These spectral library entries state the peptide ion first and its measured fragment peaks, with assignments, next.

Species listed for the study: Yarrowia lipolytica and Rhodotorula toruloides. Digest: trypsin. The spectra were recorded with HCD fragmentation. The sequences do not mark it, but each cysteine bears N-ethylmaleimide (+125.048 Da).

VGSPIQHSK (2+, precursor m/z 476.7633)
110.070	76	imm. H
120.080	208	?
124.038	56	?
129.101	123	a2
130.086	68	y1-NH3
147.112	138	y1
157.096	168	b2
178.312	95	?
195.087	138	?
221.127	980	?
234.122	176	?
234.145	56	y2
244.128	109	b3
249.122	280	?
251.120	58	?
262.118	57	?
345.213	386	?
347.227	41	?
355.202	398	y6^2
371.204	49	y3
389.712	260	y7-H2O^2
398.719	275	y7^2
418.221	54	y8-H2O^2
427.229	120	y8^2
458.735	61	?
460.239	114	?
467.756	214	prec-H2O^2
499.263	81	y4
559.307	220	?
573.324	256	?
612.340	53	y5
690.346	154	?
691.363	59	?
704.364	999	?
709.399	369	y6
757.414	94	?
796.426	83	y7
847.401	45	?
851.432	91	?
853.451	239	y8
Confidence: firm

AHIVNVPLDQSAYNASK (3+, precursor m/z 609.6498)
136.075	46	imm. Y
169.096	37	?
175.118	75	?
178.314	57	?
183.148	86	internal PL-CO
209.102	80	b2
211.143	61	internal PL
234.143	54	y2
244.091	51	internal DQ
305.181	37	y3
322.186	132	b3
326.170	253	internal PLD
343.199	50	?
366.212	118	b7^2
419.225	44	y4
421.255	68	b4
425.704	50	y8-H2O^2
454.229	51	internal PLDQ
521.287	39	?
535.298	254	b5
582.287	157	y5
588.290	63	y11-H2O^2
597.293	268	y11^2
606.374	68	a6
617.342	53	b6-NH3
634.366	999	b6
653.324	218	y6
658.295	51	?
661.270	34	?
740.356	375	y7
844.507	84	b8
851.388	87	y8-NH3
868.411	106	y8
959.535	58	b9
965.426	46	y9-H2O
966.418	57	y9-NH3
983.440	317	y9
1050.578	77	?
1096.524	107	y10
1193.573	73	y11
Confidence: firm

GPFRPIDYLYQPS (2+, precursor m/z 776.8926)
136.076	246	imm. Y
147.113	45	?
169.134	42	?
178.316	169	?
181.097	46	?
183.149	70	?
203.103	908	y2
268.166	95	?
292.128	76	internal YQ
313.151	101	y3-H2O
314.135	41	y3-NH3
429.706	42	?
458.251	50	b4
473.741	52	b8^2
516.291	58	?
530.287	157	b9^2
597.827	50	?
611.820	91	b10^2
663.316	111	?
675.845	56	b11^2
758.386	43	?
767.403	44	?
783.419	135	b7
839.957	42	?
857.402	96	?
858.411	111	?
922.992	45	?
946.480	174	b8
973.488	121	?
985.563	90	?
986.558	96	?
1059.567	493	b9
1067.555	50	?
1068.560	86	?
1109.570	50	?
1194.618	64	?
1209.661	105	?
1222.636	357	b10
1322.696	205	a11
1350.690	999	b11
Confidence: firm

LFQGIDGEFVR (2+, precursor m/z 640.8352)
120.080	334	imm. F
129.102	55	?
141.101	113	?
147.112	157	?
157.133	57	?
169.096	152	?
175.118	87	y1
178.312	67	?
178.327	69	?
205.096	152	?
233.164	419	a2
260.195	74	?
261.159	210	b2
276.133	120	internal FQ
282.181	156	?
361.146	50	?
389.220	90	b3
421.251	58	y3
481.271	69	?
501.755	422	y9-H2O^2
510.767	171	y9^2
566.775	75	?
604.860	220	?
607.321	313	y5
700.406	65	?
722.346	523	y6
744.354	68	?
799.480	141	?
835.432	157	y7
875.389	115	?
892.450	999	y8
927.540	225	?
998.576	205	?
1002.513	63	y9-H2O
1003.480	247	y9-NH3
1004.445	123	?
1020.517	429	y9
1111.664	171	?
1132.506	113	?
1167.577	84	y10
Confidence: firm